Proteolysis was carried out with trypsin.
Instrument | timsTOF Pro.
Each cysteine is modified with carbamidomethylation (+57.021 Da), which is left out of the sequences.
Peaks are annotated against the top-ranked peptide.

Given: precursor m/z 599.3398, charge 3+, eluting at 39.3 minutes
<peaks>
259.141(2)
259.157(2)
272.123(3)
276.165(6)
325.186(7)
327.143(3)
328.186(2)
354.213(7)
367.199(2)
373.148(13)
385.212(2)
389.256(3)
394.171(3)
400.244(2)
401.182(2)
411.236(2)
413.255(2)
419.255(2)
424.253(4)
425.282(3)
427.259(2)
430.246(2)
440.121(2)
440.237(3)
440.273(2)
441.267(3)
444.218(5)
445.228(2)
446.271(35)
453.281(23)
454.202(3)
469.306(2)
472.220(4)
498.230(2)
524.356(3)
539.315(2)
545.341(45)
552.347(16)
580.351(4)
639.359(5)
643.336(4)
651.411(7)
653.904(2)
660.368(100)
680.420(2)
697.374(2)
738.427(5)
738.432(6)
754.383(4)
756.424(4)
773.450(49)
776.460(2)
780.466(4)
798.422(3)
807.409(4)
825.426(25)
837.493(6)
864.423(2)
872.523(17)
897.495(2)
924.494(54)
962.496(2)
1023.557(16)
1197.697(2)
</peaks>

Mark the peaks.
276.165 y2+ | 389.256 y3+ | 446.271 y4+ | 545.341 y5+ | 660.368 y6+ | 773.450 y7+ | 872.523 y8+ | 373.148 b3+ | 472.220 b4+ | 697.374 b6+ | 754.383 b7+ | 825.426 b8+ | 924.494 b9+ | 1023.557 b10+ | 259.141 y2-NH3+ | 643.336 y6-NH3+ | 756.424 y7-NH3+ | 653.904 y13-H2O++ | 454.202 b4-H2O+ | 807.409 b8-H2O+ | 272.123 int DVG | 325.186 int PGAV | 328.186 int VID | 354.213 int KPGA | 401.182 int DWV | 424.253 int PGAVV

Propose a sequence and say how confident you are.
1) ADWVKPGAVVIDVGITR, 0.99

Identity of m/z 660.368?
That's y6+ at m/z 660.368, in other words the last 6 residues (DVGITR), charge 1+.

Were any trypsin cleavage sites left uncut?
It has none.

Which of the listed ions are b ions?
b3, b4, b6, b7, b8, b9 and b10.

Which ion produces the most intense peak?
That peak, m/z 660.368, is y6+: the last 6 residues (DVGITR), charge 1+.